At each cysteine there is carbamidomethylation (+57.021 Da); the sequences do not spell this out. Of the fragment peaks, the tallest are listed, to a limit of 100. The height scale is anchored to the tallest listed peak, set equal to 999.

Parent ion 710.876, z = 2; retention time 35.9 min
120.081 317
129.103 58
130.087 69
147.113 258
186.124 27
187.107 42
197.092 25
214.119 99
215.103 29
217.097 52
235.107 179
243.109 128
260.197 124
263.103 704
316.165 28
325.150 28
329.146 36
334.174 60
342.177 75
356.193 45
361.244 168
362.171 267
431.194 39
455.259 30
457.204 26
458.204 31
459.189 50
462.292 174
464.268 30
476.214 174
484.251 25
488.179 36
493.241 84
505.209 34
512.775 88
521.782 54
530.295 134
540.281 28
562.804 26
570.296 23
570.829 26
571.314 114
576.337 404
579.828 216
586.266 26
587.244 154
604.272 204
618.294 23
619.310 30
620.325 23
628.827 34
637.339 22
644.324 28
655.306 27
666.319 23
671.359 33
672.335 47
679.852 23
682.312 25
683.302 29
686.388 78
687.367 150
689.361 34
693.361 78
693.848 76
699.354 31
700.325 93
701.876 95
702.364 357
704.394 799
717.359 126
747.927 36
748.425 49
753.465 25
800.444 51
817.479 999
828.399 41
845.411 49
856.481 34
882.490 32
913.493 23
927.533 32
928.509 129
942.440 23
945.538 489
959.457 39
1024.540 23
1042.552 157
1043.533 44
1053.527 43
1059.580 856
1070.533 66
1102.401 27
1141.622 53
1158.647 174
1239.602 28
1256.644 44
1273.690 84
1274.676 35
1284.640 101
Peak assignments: 147.113 = y1 +K; 260.197 = y2 +I; 361.244 = y3 +T; 462.292 = y4 +T; 576.337 = y5 +N; 704.394 = y6 +Q; 817.479 = y7 +L; 945.538 = y8 +Q; 1059.580 = y9 +N; 530.295 = y9++; 1158.647 = y10 +V; 579.828 = y10++; 637.339 = y11++ +D; 263.103 = b2 +FD; 362.171 = b3 +V; 476.214 = b4 +N; 604.272 = b5 +Q; 717.359 = b6 +L; 845.411 = b7 +Q; 959.457 = b8 +N; 129.103 = y1-H2O; 130.087 = y1-NH3; 686.388 = y6-H2O; 687.367 = y6-NH3; 800.444 = y7-NH3; 927.533 = y8-H2O; 928.509 = y8-NH3; 464.268 = y8-H2O++; 1042.552 = y9-NH3; 521.782 = y9-NH3++; 1141.622 = y10-NH3; 571.314 = y10-NH3++; 628.827 = y11-NH3++; 458.204 = b4-H2O; 459.189 = b4-NH3; 586.266 = b5-H2O; 587.244 = b5-NH3; 700.325 = b6-NH3; 942.440 = b8-NH3; 235.107 = a2; 334.174 = a3; 689.361 = a6; 701.876 = precursor-H2O++; 702.364 = precursor-NH3++; 186.124 = VN-CO internal; 187.107 = DV-CO internal; 214.119 = VN internal; 215.103 = DV internal; 243.109 = NQ internal; 329.146 = DVN internal; 342.177 = VNQ internal; 356.193 = NQL internal; 455.259 = VNQL internal; 457.204 = DVNQ internal; 484.251 = NQLQ internal; 120.081 = F immonium
Leading candidate: FDVNQLQNTTIK
Reliability: 0.99
Molecular formula: C62H101N17O21; Calculated monoisotopic mass: 1419.7358 Da; Intensity explained: 84%; Backbone bonds with an ion: 11 of 11; Order not shown by the fragments: none

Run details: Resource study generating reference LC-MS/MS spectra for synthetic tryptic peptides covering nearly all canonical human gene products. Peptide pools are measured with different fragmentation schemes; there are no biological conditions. Sample details: run type: standard. Fragmented by HCD. Sample: chemically synthesised peptides.